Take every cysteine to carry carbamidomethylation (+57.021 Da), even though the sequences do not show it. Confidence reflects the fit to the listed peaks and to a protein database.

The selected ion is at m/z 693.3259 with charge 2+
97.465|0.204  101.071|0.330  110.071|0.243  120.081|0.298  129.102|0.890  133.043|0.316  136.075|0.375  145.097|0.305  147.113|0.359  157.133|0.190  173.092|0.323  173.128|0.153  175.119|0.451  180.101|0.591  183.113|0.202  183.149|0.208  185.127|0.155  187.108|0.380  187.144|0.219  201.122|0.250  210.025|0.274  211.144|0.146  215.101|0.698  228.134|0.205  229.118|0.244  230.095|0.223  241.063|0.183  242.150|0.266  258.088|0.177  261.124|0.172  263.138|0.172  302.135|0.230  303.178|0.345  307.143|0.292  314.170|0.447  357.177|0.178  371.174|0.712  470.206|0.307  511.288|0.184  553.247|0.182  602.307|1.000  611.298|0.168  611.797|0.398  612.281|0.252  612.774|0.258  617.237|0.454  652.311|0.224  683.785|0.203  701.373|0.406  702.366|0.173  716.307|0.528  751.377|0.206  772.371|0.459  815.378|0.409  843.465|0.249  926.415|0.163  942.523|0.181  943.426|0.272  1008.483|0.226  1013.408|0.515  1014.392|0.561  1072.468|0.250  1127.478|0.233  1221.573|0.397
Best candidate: VDVEQVVM[Oxidation]YCK, 99%
Chemical formula: C59H96N14O20S2
Calculated mass: 1384.6367 Da
Mass error: +0.4 ppm
Share of listed intensity explained: 37%
Protein: Mitotic checkpoint serine/threonine-protein kinase BUB1 (BUB1, O43683)
Stretches of unproven order: V1-D2
Interpreted peaks: 101.071 immonium Q; 129.102 y1-H2O; 133.043 immonium C(cam); 136.075 immonium Y; 147.113 y1; 187.108 a2; 215.101 b2; 307.143 y2; 314.170 b3; 357.177 int. VEQ; 470.206 y3; 553.247 y4-CH4SO; 617.237 y4; 652.311 y5-CH4SO; 716.307 y5; 751.377 y6-CH4SO; 815.378 y6; 926.415 y7-NH3; 943.426 y7; 1008.483 y8-CH4SO; 1072.468 y8

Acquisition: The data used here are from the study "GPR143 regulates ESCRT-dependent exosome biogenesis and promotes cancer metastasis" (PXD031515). Source species: Homo sapiens. Instrument of acquisition: Q Exactive.